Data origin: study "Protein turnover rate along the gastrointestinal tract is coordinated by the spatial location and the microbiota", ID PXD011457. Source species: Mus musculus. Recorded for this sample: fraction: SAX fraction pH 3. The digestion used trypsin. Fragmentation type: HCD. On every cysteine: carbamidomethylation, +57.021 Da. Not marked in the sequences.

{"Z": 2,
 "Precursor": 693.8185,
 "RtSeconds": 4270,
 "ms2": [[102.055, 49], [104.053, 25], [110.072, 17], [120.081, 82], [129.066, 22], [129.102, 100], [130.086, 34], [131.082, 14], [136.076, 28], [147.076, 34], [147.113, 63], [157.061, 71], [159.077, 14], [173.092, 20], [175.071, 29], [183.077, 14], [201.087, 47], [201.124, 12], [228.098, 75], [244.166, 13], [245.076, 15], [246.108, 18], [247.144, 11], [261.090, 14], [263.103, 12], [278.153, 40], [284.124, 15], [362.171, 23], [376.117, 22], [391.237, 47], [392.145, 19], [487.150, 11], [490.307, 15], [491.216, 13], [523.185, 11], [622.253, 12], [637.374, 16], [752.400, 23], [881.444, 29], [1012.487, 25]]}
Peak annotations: y1 = 147.113, y2 = 278.153, y3 = 391.237, y4 = 490.307, y5 = 637.374, y6 = 752.400, y7 = 881.444, y8 = 1012.487, b2 = 175.071, b3 = 246.108, y1-H2O = 129.102, y1-NH3 = 130.086, b2-H2O = 157.061, b3-H2O = 228.098, a2 = 147.076, internal SA-CO = 131.082, internal SA = 159.077, internal AE-CO = 173.092, internal AE-H2O = 183.077, internal AE = 201.087, internal ED = 245.076, internal FV = 247.144, internal EM = 261.090, internal DF = 263.103, internal DFV = 362.171, internal MED = 376.117, internal EDF = 392.145, internal EDFV = 491.216, internal MEDF = 523.185, imm. E = 102.055, imm. M = 104.053, imm. F = 120.081
Ranked matches: {"SSAEMEDFVLMK": "99%"}
Modified residues: none | Elemental formula: C59H95N13O21S2 | Intensity explained: 89% | Cleavages seen: 10 of 11 | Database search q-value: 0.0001 | Stretches of unproven order: none